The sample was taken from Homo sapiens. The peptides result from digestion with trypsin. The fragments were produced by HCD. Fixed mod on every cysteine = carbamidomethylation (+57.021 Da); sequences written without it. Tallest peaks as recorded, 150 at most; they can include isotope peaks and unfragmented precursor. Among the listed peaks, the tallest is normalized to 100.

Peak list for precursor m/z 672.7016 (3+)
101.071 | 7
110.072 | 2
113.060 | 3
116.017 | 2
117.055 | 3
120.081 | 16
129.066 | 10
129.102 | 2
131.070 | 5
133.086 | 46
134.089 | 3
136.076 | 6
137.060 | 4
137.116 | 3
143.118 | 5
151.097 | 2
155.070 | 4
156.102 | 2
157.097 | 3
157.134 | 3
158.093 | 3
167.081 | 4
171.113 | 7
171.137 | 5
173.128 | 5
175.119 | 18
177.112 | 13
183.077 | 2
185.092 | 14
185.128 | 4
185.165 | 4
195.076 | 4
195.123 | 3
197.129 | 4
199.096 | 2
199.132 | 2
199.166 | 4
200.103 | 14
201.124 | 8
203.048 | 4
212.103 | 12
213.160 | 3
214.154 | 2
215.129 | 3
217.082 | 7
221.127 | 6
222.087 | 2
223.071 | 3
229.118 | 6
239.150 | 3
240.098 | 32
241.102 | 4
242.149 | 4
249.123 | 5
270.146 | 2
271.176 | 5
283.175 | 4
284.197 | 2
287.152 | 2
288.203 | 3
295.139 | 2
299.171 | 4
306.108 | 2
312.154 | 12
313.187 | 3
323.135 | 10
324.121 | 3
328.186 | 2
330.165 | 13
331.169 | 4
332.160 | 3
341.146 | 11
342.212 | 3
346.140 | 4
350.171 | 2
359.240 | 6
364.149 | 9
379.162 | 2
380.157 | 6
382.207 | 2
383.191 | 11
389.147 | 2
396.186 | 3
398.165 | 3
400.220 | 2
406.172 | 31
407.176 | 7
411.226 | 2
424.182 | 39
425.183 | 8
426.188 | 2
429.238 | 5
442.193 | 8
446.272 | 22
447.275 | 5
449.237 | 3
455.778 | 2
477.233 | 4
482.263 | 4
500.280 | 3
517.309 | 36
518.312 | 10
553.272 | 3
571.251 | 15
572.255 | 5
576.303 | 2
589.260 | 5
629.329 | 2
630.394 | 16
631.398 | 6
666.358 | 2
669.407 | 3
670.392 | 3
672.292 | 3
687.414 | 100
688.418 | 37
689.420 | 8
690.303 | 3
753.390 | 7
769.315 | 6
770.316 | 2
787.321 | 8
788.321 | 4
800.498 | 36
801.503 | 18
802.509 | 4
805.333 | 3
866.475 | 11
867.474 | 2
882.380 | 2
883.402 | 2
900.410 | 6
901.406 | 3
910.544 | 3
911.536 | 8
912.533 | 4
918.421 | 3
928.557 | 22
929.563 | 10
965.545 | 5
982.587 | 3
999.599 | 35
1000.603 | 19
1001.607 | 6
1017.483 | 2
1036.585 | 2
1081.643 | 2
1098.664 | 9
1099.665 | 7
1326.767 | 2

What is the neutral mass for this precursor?
2015.083 Da, which is the difference m/z − 1.00728 multiplied by 3.

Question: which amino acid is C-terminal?
Arginine, written R.

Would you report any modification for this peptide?
Yes, list cyclisation to pyroglutamate on the N-terminus.

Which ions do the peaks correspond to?
- 175.119: y1
- 288.203: y2
- 359.240: y3
- 446.272: y4
- 517.309: y5
- 630.394: y6
- 687.414: y7
- 800.498: y8
- 928.557: y9
- 999.599: y10
- 1098.664: y11
- 1326.767: y13
- 240.098: b2
- 341.146: b3
- 442.193: b4
- 589.260: b5
- 690.303: b6
- 805.333: b7
- 918.421: b8
- 1017.483: b9
- 158.093: y1-NH3
- 271.176: y2-NH3
- 342.212: y3-NH3
- 215.129: y4-NH3^2
- 500.280: y5-NH3
- 669.407: y7-H2O
- 670.392: y7-NH3
- 910.544: y9-H2O
- 911.536: y9-NH3
- 455.778: y9-H2O^2
- 1081.643: y11-NH3
- 222.087: b2-H2O
- 223.071: b2-NH3
- 323.135: b3-H2O
- 324.121: b3-NH3
- 424.182: b4-H2O
- 571.251: b5-H2O
- 787.321: b7-H2O
- 900.410: b8-H2O
- 212.103: a2
- 143.118: internal VA-CO
- 157.134: internal LA-CO
- 171.113: internal VA
- 185.128: internal LA
- 185.165: internal LV-CO
- 200.103: internal AQ
- 201.124: internal DL-CO
- 213.160: internal LV
- 214.154: internal QL-CO
- 217.082: internal TD
- 221.127: internal TF-CO
- 229.118: internal DL
- 242.149: internal QL
- 249.123: internal TF
- 284.197: internal LVA
- 299.171: internal VAQ
- 312.154: internal TDL-H2O
- 313.187: internal AQL
- 328.186: internal DLV
- 330.165: internal TDL
- 332.160: internal TTF-H2O
- 346.140: internal FTD-H2O
- 350.171: internal TTF
- 364.149: internal FTD
- 429.238: internal TDLV
- 477.233: internal FTDL
- 101.071: imm Q
- 120.081: imm F
- 241.102: b2 isotope
- 331.169: internal TDL isotope
- 425.183: b4-H2O isotope
- 426.188: b4-H2O 2nd isotope
- 447.275: y4 isotope
- 518.312: y5 isotope
- 572.255: b5-H2O isotope
- 631.398: y6 isotope
- 688.418: y7 isotope
- 689.420: y7 2nd isotope
- 788.321: b7-H2O isotope
- 801.503: y8 isotope
- 802.509: y8 2nd isotope
- 901.406: b8-H2O isotope
- 912.533: y9-NH3 isotope
- 929.563: y9 isotope
- 1000.603: y10 isotope
- 1001.607: y10 2nd isotope
- 1099.665: y11 isotope

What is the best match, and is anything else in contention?
[-17.0265]-QQTTFTDLVAQLGLASALR
P(correct): 99%

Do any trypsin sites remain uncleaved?
None.

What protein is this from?
Periostin (POSTN, Q15063), residues 380 to 398.